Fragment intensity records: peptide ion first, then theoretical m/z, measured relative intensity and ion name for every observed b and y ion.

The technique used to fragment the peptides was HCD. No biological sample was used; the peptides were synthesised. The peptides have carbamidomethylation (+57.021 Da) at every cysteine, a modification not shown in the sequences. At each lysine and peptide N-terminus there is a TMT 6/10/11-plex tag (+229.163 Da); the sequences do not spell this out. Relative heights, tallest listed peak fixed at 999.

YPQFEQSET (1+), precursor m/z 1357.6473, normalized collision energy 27
393.234 480 b1
464.199 10 y4
490.286 30 b2
618.345 200 b3
740.310 40 y6
765.413 210 b4
894.456 420 b5
965.421 999 y8
1022.514 370 b6
1109.547 220 b7
1238.589 470 b8

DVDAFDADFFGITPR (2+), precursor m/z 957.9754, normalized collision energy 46
175.119 250 y1
272.172 350 y2
345.197 999 b1
373.219 50 y3
419.235 30 y7++
444.266 150 b2
486.303 20 y4
543.325 50 y5
559.292 709 b3
630.330 280 b4
690.393 20 y6
777.398 80 b5
837.462 160 y7
892.425 170 b6
952.489 10 y8
963.462 30 b7
1023.526 60 y9
1078.489 180 b8
1225.557 10 b9
1356.658 10 y12

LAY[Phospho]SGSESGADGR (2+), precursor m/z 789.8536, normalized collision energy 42
175.119 130 y1
232.140 999 y2
343.254 270 b1
347.167 50 y3
414.291 190 b2
418.204 20 y4
475.226 60 y5
562.258 130 y6
657.321 70 b3
691.301 20 y7
744.353 40 b4
778.333 30 y8
801.375 50 b5
835.354 40 y9
888.407 20 b6
922.386 40 y10
1017.449 20 b7
1232.540 10 b10
1236.453 30 y12
1347.567 20 b11

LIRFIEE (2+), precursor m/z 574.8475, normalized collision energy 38
148.060 257 y1
277.103 171 y2
343.254 557 b1
380.258 228 b4++
436.800 200 b5++
456.338 285 b2
501.321 999 b6++
693.357 57 y5
806.441 328 y6

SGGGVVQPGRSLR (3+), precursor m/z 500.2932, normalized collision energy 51
175.119 360 y1
288.203 50 y2
317.202 80 b1
343.209 40 y6++
374.224 50 b2
375.235 100 y3
431.245 190 b3
456.772 10 y8++
488.267 999 b4
562.822 10 b10++
563.328 10 y11++
587.335 460 b5
591.839 10 y12++
685.410 50 y6
686.403 70 b6
814.462 20 b7

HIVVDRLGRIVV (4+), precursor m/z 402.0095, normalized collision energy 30
118.086 30 y1
184.118 110 b1++
217.155 20 y2
240.660 40 b2++
290.194 20 b3++
317.198 40 b6+++
367.229 799 b1
397.242 20 b5++
406.777 150 y7++
425.933 20 b9+++
464.290 240 y8++
480.313 220 b2
513.825 999 y9++
543.361 40 y5
563.359 879 y10++
579.382 20 b3
619.901 120 y11++
656.445 30 y6
793.477 30 b5

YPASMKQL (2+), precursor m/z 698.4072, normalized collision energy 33
393.234 969 b1
490.286 30 b2
502.294 110 y7++
561.323 40 b3
568.831 160 b6++
617.418 70 y3
632.860 240 b7++
648.355 40 b4
748.459 50 y4
779.396 40 b5
835.491 90 y5
906.528 50 y6
1003.581 999 y7

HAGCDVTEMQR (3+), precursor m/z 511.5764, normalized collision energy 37
175.119 200 y1
184.118 40 b1++
219.637 90 b2++
248.147 160 b3++
303.178 60 y2
328.163 130 b4++
367.229 300 b1
385.676 999 b5++
434.218 270 y3
438.266 120 b2
495.288 220 b3
563.261 210 y4
655.318 50 b4
664.308 629 y5
763.377 130 y6
770.345 330 b5
869.414 30 b6
878.404 110 y7

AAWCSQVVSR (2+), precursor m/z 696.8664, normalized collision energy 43
175.119 999 y1
262.151 220 y2
301.207 789 b1
361.219 160 y3
372.244 749 b2
460.288 110 y4
558.324 490 b3
588.346 90 y5
675.378 200 y6
718.354 310 b4
805.386 370 b5
835.409 190 y7
933.445 480 b6
1021.488 140 y8
1032.513 100 b7
1092.526 160 y9

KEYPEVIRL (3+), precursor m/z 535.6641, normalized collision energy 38
132.102 30 y1
288.203 40 y2
294.218 110 b1++
358.739 659 b2++
363.729 40 y6++
401.287 30 y3
440.271 460 b3++
488.797 40 b4++
500.355 150 y4
553.318 999 b5++
587.428 20 b1
602.853 669 b6++
629.398 50 y5
659.395 210 b7++
726.451 579 y6
879.534 30 b3
889.514 120 y7
1018.557 70 y8
1105.629 20 b5
1204.698 20 b6

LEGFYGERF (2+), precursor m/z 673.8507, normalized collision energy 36
166.086 210 y1
322.187 360 y2
343.254 410 b1
472.297 420 b2
508.251 80 y4
529.318 390 b3
591.311 300 b8++
671.315 140 y5
676.387 999 b4
818.383 110 y6
839.450 480 b5
875.405 749 y7
896.472 549 b6
1004.447 539 y8
1025.514 519 b7

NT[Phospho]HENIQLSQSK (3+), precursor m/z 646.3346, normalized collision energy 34
331.647 50 b3++
344.213 20 b1
376.276 320 y1
396.168 170 b4++
453.189 999 b5++
463.308 559 y2
509.731 480 b6++
573.761 529 b7++
591.366 340 y3
630.303 80 b8++
662.286 30 b3
678.398 879 y4
791.329 50 b4
791.482 410 y5
905.372 70 b5
919.541 140 y6
1018.456 90 b6
1146.514 30 b7

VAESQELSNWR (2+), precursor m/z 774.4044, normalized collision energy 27
175.119 400 y1
329.239 999 b1
361.198 260 y2
400.276 430 b2
529.318 539 b3
562.273 110 y4
616.350 170 b4
675.357 599 y5
744.409 220 b5
804.400 120 y6
873.452 719 b6
986.536 380 b7
1019.490 470 y8
1073.568 200 b8
1148.533 220 y9
1187.611 120 b9
1219.570 629 y10

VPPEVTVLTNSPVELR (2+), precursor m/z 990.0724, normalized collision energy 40
175.119 340 y1
288.203 549 y2
329.239 999 b1
417.246 40 y3
426.291 50 b2
516.314 10 y4
613.367 180 y5
652.387 60 b4
700.399 110 y6
751.455 20 b5
814.442 100 y7
825.957 30 y15++
852.503 20 b6
915.489 180 y8
1028.573 200 y9
1127.642 100 y10
1228.690 130 y11
1327.758 80 y12
1456.801 30 y13
1553.853 40 y14
1650.906 50 y15